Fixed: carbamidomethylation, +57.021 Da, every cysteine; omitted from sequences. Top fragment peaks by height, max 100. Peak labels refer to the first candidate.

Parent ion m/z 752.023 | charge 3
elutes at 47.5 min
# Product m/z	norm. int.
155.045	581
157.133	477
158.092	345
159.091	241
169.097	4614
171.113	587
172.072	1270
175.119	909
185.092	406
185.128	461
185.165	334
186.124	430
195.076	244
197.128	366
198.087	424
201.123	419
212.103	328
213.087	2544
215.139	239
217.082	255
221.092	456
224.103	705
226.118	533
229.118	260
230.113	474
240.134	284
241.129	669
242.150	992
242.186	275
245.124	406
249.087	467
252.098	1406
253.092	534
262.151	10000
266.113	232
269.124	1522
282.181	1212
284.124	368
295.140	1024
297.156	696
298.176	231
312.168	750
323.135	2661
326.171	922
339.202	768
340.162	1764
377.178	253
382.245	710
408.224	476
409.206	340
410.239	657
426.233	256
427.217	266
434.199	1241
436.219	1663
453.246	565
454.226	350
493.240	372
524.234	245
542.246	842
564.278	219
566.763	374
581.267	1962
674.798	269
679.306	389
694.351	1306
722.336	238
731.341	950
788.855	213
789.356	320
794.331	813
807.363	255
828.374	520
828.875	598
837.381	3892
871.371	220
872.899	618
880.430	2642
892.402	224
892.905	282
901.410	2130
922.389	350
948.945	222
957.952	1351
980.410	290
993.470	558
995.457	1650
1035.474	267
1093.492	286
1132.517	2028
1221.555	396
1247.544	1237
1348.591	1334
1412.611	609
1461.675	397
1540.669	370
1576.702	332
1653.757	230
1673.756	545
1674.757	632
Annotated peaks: 262.151 y2; 169.097 internal PA; 837.381 y14(2+); 323.135 b4-17; 880.430 y7; 213.087 internal PD; 901.410 y16(2+); 1132.517 y9; 581.267 y5; 340.162 b4; 436.219 b5-17; 995.457 y8; 269.124 b3; 252.098 b3-17; 957.952 y17(2+); 1348.591 y11; 694.351 y6; 172.072 b2; 434.199 y4; 1247.544 y10; 282.181 internal PAL; 242.150 internal ALG; 731.341 y12(2+); 326.171 internal PDL; 175.119 y1; 542.246 internal PDLTD; 339.202 internal PALG; 312.168 a4; 241.129 a3; 410.239 internal PALGA; 1674.757 y14 iso1; 872.899 y15(2+); 828.875 y14-18(2+) iso1; 171.113 internal LG; 155.045 b2-17; 453.246 b5; 993.470 y18(2+); 1673.756 y14; 253.092 internal DH; 226.118 internal GAP; 828.374 y14-18(2+); 157.133 internal AL-28; 185.128 internal AL; 201.123 internal DL-28; 185.092 internal PD-28; 245.124 y2-17; 1461.675 y12; 679.306 b14-17(2+); 566.763 y9(2+); 493.240 b6-17; 284.124 internal APD; 197.128 internal LT-18; 158.092 y1-17; 1576.702 y13; 212.103 internal NP; 789.356 y13(2+) iso1; 892.905 y16-17(2+); 674.798 y11(2+); 427.217 internal PDLT; 229.118 internal DL; 217.082 internal TD; 377.178 y3; 159.091 imm(W); 215.139 internal LT; 722.336 y12-18(2+); 892.402 y16-18(2+); 948.945 y17-18(2+); 564.278 b7-17; 788.855 y13(2+)
Interpretation: GNPALGAPDLTDHDWLFGDSR
Confidence: 99%
PTMs: none
Chemical formula: C99H144N28O33
Theoretical neutral mass: 2253.0451 Da
Bonds covered: 19 of 20
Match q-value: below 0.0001
Protein match: Cbb3-type cytochrome c oxidase subunit (VSAL_I1566, B6ELT3)
Organism: Aliivibrio salmonicida

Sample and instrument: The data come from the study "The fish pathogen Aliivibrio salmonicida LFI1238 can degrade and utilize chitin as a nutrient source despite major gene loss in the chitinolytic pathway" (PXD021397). Species of origin: Aliivibrio salmonicida LFI1238. Conditions of this sample: strain: LFI1238; medium: minimal medium with 1% beta-chitin as sole carbon source; time: mid-exponential phase. Digestion was done with trypsin. MS2 spectra: HCD, acquired on Q Exactive.